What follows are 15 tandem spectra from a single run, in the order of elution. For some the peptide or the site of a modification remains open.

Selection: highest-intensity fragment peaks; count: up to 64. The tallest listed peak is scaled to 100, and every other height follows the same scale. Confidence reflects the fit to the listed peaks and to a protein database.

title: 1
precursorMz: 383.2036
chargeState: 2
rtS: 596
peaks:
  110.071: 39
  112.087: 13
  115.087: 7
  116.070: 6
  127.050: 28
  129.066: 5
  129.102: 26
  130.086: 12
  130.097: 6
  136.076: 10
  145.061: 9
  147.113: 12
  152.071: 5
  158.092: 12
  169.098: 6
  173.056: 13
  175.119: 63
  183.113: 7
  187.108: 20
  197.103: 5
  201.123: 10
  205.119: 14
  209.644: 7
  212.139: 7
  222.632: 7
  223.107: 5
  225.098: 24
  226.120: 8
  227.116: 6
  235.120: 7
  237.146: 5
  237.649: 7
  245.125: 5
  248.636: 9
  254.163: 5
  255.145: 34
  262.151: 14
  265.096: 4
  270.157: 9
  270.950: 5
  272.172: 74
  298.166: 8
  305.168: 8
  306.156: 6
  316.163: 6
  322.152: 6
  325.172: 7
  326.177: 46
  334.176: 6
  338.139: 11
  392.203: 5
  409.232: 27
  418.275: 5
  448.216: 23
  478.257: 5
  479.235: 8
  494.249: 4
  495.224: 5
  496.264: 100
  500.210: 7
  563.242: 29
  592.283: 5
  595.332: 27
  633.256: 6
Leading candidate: unidentified

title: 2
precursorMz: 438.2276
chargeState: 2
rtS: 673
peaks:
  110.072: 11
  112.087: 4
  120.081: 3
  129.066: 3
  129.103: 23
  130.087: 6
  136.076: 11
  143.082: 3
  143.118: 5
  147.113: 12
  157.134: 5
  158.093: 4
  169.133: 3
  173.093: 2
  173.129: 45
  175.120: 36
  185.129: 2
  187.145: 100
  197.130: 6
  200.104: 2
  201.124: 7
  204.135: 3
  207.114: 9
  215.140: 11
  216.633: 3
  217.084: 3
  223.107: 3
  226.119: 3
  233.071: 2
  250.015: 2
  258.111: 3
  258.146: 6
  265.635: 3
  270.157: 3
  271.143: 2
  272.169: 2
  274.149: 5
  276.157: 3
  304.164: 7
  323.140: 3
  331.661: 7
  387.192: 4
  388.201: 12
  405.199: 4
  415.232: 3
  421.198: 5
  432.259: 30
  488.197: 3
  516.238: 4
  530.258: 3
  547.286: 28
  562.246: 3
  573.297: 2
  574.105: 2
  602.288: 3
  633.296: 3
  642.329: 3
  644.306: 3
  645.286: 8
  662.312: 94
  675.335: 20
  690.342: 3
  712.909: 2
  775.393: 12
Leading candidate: none found

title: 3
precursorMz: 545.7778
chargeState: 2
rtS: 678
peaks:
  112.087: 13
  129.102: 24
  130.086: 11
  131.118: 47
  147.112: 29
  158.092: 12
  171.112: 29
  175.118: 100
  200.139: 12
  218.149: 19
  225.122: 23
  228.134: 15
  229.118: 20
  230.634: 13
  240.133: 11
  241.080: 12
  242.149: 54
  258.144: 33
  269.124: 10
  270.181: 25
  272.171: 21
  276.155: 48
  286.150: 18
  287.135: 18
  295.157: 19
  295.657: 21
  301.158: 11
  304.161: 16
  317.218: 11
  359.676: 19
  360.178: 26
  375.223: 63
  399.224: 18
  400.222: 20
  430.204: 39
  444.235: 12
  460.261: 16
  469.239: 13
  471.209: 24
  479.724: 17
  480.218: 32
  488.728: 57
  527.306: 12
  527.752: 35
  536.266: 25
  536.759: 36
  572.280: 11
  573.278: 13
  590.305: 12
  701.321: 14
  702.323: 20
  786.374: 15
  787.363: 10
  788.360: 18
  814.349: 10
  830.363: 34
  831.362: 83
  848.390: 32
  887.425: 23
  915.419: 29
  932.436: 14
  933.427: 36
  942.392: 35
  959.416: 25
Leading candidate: ISGGWADSGLK - 45%; else LQREMEQR isolated at M+1 - 15%
Peak identities for the leading candidate:
* 147.112 = y1
* 317.218 = y3
* 590.305 = y6
* 295.657 = y6^2
* 258.144 = b3
* 572.280 = b6
* 831.362 = b9
* 129.102 = y1-H2O
* 130.086 = y1-NH3
* 240.133 = b3-H2O

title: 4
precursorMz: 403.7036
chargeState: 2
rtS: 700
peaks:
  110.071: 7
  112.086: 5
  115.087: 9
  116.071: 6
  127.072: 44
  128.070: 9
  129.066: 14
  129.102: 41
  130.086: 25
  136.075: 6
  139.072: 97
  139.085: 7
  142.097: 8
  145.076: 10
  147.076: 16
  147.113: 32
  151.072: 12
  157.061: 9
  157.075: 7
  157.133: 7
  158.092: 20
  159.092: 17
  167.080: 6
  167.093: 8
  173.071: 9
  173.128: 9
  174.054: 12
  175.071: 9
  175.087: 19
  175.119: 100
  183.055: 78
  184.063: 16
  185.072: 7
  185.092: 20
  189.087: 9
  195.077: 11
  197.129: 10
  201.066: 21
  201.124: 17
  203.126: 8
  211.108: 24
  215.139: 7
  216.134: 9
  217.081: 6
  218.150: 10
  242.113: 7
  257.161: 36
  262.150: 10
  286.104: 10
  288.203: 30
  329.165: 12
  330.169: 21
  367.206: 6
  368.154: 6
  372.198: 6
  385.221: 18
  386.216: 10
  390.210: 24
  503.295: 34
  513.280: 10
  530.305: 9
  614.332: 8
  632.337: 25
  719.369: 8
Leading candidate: SSEIQSR - 95%
Peak identities:
* 175.119 = y1
* 262.150 = y2
* 390.210 = y3
* 503.295 = y4
* 632.337 = y5
* 719.369 = y6
* 175.071 = b2
* 158.092 = y1-NH3
* 372.198 = y3-H2O
* 614.332 = y5-H2O
* 157.061 = b2-H2O
* 286.104 = b3-H2O
* 147.076 = a2
* 330.169 = int(SEI)
* 112.086 = imm(R-NH3)

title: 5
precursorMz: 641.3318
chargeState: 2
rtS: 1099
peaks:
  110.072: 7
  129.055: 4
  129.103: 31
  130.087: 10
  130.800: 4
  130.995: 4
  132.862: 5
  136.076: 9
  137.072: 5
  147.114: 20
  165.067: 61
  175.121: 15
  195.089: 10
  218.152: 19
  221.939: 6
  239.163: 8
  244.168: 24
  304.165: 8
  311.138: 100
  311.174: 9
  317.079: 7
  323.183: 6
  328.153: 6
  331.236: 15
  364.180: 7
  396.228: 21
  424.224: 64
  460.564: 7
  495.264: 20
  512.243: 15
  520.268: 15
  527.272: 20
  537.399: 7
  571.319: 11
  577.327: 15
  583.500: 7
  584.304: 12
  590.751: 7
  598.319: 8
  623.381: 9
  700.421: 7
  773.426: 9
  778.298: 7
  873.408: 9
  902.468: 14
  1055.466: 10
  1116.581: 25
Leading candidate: no reliable match

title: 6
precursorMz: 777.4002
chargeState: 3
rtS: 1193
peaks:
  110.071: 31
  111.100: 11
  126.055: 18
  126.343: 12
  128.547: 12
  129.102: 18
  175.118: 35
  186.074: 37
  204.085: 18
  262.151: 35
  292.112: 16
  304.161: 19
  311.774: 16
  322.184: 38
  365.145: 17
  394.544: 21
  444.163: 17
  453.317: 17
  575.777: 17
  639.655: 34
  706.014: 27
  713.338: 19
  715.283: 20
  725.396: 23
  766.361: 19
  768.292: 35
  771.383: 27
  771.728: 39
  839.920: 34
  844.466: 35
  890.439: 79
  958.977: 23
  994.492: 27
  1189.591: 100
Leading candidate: unknown

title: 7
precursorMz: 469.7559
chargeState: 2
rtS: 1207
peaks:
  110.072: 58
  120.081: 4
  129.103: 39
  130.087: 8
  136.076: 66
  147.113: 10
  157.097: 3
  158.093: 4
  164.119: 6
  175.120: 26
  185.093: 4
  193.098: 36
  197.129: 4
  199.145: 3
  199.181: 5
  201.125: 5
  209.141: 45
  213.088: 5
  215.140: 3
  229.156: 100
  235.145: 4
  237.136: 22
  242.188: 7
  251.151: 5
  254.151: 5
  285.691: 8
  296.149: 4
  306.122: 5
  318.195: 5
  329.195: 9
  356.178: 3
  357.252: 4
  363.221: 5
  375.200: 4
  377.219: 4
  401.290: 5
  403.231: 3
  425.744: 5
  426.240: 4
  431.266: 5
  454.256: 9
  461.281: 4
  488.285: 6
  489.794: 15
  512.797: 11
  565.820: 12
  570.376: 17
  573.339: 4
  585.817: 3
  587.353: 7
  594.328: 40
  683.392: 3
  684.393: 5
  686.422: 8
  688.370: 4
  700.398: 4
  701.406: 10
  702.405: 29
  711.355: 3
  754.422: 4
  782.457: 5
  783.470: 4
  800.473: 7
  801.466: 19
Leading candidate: HVEGDIIR - 30%
Peak identities:
* 175.120 = y1
* 401.290 = y3
* 573.339 = y5
* 237.136 = b2
* 158.093 = y1-NH3
* 209.141 = a2
* 110.072 = imm(H)

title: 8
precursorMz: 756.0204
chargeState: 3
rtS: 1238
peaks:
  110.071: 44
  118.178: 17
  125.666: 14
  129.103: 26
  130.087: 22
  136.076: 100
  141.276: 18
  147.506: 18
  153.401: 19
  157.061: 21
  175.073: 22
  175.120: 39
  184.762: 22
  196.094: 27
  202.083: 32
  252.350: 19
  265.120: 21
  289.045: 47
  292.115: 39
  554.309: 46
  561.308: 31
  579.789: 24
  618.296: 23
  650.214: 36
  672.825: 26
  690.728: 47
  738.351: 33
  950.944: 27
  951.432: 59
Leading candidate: unknown

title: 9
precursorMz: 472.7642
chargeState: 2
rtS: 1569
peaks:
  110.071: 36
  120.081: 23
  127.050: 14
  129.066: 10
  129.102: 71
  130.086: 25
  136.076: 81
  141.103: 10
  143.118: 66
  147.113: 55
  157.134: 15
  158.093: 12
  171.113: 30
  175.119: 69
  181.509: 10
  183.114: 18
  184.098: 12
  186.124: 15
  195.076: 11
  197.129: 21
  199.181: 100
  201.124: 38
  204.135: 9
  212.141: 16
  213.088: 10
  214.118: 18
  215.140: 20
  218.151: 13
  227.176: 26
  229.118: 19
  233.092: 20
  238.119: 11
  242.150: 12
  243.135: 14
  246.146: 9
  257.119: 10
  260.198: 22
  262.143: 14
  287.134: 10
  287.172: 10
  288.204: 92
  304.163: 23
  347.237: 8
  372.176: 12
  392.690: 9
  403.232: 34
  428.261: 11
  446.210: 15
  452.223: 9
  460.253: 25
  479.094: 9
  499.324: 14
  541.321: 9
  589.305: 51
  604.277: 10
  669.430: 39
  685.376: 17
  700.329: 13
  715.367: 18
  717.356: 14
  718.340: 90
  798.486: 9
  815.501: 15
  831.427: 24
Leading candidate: no reliable match

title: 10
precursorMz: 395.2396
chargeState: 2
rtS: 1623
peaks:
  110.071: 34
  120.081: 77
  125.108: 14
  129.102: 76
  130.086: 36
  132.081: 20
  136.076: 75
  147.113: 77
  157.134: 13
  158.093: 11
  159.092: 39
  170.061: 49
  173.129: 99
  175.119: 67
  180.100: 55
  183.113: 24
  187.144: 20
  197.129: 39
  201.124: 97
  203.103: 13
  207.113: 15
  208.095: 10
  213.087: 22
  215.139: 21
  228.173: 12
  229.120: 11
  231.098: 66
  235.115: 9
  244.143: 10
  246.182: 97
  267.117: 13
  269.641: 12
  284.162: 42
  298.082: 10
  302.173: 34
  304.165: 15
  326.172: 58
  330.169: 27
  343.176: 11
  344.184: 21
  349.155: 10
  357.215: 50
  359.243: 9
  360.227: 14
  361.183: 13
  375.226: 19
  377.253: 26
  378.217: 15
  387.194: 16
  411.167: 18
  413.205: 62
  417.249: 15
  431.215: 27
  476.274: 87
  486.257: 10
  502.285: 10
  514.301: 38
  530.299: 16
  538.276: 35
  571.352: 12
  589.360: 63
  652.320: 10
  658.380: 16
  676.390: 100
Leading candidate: LSLTEVK - 95%
Peak identities:
* 147.113 = y1
* 246.182 = y2
* 375.226 = y3
* 476.274 = y4
* 589.360 = y5
* 676.390 = y6
* 201.124 = b2
* 129.102 = y1-H2O
* 130.086 = y1-NH3
* 228.173 = y2-H2O
* 357.215 = y3-H2O
* 571.352 = y5-H2O
* 658.380 = y6-H2O
* 183.113 = b2-H2O
* 173.129 = a2
* 284.162 = int(SLT-H2O)
* 302.173 = int(SLT)
* 326.172 = int(LTE-H2O)
* 330.169 = int(TEV)
* 344.184 = int(LTE)
* 431.215 = int(SLTE)

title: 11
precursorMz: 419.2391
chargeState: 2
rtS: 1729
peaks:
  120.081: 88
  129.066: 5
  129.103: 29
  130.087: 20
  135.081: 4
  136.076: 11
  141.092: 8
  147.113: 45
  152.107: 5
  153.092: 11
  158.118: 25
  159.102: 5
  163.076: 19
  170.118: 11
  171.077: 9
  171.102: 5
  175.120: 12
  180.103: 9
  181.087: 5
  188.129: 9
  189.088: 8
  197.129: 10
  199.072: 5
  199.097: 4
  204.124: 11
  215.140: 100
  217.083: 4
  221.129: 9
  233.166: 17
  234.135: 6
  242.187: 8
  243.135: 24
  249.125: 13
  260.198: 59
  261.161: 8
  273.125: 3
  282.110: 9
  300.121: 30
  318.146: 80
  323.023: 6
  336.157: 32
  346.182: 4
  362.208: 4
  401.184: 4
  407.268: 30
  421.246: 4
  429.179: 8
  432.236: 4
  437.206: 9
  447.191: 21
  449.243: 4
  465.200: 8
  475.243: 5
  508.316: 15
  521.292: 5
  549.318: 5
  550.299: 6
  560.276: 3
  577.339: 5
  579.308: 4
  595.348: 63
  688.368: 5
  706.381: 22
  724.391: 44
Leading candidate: LESTFLK - 98%
Peak identities:
* 147.113 = y1
* 260.198 = y2
* 407.268 = y3
* 508.316 = y4
* 595.348 = y5
* 724.391 = y6
* 243.135 = b2
* 129.103 = y1-H2O
* 130.087 = y1-NH3
* 242.187 = y2-H2O
* 577.339 = y5-H2O
* 706.381 = y6-H2O
* 560.276 = b5-H2O
* 215.140 = a2
* 171.077 = int(ST-H2O)
* 189.088 = int(ST)
* 199.072 = int(ES-H2O)
* 217.083 = int(ES)
* 221.129 = int(TF-CO)
* 233.166 = int(FL-CO)
* 249.125 = int(TF)
* 261.161 = int(FL)
* 318.146 = int(STF-H2O)
* 336.157 = int(STF)
* 362.208 = int(TFL)
* 449.243 = int(STFL)
* 465.200 = int(ESTF)
* 120.081 = imm(F)

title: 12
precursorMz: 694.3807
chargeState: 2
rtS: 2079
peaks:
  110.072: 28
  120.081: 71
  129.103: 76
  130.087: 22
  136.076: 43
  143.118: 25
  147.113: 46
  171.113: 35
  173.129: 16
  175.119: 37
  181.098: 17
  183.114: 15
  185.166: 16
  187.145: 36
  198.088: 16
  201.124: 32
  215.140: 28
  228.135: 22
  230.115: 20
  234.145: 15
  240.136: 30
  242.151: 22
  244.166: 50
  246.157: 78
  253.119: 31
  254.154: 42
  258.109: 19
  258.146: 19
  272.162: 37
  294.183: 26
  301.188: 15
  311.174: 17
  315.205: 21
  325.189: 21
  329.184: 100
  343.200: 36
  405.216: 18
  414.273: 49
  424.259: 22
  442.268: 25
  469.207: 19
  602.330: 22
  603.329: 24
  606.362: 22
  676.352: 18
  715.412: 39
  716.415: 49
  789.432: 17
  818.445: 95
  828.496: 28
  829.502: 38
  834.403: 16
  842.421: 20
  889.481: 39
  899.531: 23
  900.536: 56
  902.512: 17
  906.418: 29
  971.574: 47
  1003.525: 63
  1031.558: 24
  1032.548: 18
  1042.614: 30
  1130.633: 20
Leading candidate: VATLNAPDALQFK - 98%
Peak identities:
* 147.113 = y1
* 294.183 = y2
* 606.362 = y5
* 818.445 = y7
* 889.481 = y8
* 1003.525 = y9
* 171.113 = b2
* 272.162 = b3
* 129.103 = y1-H2O
* 130.087 = y1-NH3
* 405.216 = y3-NH3
* 254.154 = b3-H2O
* 143.118 = a2
* 244.166 = a3
* 311.174 = int(TLN-H2O)
* 329.184 = int(TLN)
* 120.081 = imm(F)

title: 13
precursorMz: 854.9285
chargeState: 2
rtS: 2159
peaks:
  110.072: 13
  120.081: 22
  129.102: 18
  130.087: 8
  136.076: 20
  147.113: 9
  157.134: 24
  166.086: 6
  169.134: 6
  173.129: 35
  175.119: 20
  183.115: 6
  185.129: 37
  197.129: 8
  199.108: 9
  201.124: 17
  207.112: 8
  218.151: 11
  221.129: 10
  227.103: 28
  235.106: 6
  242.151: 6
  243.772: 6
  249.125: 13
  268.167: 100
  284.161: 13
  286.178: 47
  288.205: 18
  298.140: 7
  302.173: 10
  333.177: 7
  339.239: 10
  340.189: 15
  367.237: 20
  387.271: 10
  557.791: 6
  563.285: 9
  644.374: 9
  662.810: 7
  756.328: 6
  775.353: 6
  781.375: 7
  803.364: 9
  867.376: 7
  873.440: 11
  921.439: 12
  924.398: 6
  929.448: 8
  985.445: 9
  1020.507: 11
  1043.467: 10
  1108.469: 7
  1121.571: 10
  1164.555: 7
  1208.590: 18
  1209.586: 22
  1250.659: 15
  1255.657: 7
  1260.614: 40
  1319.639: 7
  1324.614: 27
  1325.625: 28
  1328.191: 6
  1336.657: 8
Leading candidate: none found

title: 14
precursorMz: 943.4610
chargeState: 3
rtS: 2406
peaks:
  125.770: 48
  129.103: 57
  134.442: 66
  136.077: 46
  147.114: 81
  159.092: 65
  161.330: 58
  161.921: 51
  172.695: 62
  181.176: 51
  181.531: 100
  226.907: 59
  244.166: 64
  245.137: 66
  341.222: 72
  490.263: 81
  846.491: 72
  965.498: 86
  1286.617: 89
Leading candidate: no peptide assigned

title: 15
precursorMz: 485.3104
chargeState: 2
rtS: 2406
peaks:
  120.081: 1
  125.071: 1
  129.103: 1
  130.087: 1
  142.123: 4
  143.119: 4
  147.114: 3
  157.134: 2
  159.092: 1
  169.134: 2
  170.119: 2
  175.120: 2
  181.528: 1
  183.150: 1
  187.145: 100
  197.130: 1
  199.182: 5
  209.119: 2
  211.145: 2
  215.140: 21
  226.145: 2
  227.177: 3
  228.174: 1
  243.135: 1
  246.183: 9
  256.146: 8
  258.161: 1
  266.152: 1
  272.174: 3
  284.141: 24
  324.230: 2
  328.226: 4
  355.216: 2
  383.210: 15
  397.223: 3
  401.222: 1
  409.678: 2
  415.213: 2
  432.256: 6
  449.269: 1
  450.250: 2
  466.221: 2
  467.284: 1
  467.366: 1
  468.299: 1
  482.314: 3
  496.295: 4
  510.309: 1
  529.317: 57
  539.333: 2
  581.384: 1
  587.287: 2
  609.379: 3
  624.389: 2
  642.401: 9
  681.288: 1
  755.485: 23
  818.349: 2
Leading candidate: TILLPWVK - 90%
Peak identities:
* 147.114 = y1
* 246.183 = y2
* 529.317 = y4
* 642.401 = y5
* 755.485 = y6
* 215.140 = b2
* 328.226 = b3
* 129.103 = y1-H2O
* 130.087 = y1-NH3
* 228.174 = y2-H2O
* 197.130 = b2-H2O
* 187.145 = a2
* 183.150 = int(LP-CO)
* 199.182 = int(IL-CO)
* 211.145 = int(LP)
* 227.177 = int(IL)
* 256.146 = int(PW-CO)
* 284.141 = int(PW)
* 324.230 = int(LLP)
* 383.210 = int(PWV)
* 397.223 = int(LPW)
* 496.295 = int(LPWV)
* 510.309 = int(LLPW)
* 159.092 = imm(W)

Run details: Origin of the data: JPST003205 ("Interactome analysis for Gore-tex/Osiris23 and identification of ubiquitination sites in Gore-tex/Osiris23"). The sample derives from Drosophila melanogaster. Sample conditions: strain: Schneider 2 (S2) cells; material: cultured cells; medium: Sf-900II serum-free medium. Proteolytic enzyme: trypsin.